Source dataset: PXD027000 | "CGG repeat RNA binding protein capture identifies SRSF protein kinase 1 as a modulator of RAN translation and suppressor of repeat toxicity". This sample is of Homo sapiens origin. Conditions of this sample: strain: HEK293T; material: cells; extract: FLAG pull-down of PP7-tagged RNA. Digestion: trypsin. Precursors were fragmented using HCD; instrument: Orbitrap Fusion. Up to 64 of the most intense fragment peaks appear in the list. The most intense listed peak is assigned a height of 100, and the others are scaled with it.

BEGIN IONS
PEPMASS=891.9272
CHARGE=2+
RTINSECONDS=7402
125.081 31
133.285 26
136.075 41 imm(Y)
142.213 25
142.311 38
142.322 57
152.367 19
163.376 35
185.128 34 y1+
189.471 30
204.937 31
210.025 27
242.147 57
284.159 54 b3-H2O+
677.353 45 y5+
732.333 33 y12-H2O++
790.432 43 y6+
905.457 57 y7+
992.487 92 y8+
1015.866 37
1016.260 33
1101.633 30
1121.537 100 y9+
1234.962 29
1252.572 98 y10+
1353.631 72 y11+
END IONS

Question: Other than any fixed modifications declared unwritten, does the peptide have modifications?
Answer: The answer is yes: a heavy SILAC label on R15.

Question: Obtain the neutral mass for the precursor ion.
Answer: The expression (m/z − 1.00728) × 2 evaluates to 1781.840 Da.

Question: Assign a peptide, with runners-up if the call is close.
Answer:
- STLQTMESDIYTEVR[Label:13C(6)15N(4)], probability 99%

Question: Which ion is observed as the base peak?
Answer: m/z: 1121.537 | Ion: y9+ | Description: the last 9 residues (ESDIYTEVR), charge 1+